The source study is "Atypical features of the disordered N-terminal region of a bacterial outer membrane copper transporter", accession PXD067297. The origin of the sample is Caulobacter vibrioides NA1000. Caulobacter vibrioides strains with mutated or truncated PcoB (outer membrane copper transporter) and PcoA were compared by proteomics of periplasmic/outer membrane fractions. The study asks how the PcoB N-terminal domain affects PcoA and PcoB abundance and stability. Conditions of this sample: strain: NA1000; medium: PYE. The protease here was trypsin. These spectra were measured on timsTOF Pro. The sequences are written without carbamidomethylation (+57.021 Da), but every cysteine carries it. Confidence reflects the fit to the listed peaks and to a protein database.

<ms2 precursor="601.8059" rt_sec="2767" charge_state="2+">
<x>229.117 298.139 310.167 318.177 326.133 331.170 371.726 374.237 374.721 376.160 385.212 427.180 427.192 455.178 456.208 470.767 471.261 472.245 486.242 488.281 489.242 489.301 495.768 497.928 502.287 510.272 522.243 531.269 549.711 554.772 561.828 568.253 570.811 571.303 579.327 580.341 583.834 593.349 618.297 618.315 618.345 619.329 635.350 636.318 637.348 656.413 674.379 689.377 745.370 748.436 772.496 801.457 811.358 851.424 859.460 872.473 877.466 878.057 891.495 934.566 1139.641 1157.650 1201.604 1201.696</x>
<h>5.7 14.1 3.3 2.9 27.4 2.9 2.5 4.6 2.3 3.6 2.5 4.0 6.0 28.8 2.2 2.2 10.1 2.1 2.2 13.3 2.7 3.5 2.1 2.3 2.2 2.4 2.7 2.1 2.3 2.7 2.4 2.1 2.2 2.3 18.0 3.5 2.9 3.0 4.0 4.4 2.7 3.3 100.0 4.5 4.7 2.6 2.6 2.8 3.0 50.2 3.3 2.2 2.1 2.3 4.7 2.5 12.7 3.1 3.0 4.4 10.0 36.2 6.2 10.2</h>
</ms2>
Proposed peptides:
1. (pyro)-QDVEIFNNLK: very strong, 99%
Matched intensity: 60%
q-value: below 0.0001
Protein: Ribonuclease D (rnd, A0A0H3CAA2)
Observed mass: 1201.597 Da
Order taken from the database: Q1-V3, N8-K10
Marked peaks: {"635.350": "y5", "748.436": "y6", "455.178": "b4", "326.133": "b3", "298.139": "a3", "488.281": "y4", "877.466": "y7", "471.261": "y4-NH3", "229.117": "VE internal", "859.460": "y7-H2O", "374.237": "y3", "618.315": "y5-NH3", "427.180": "a4", "376.160": "FNN internal", "318.177": "y5++", "489.242": "IFNN internal", "374.721": "y6++", "568.253": "b5", "811.358": "b7-H2O"}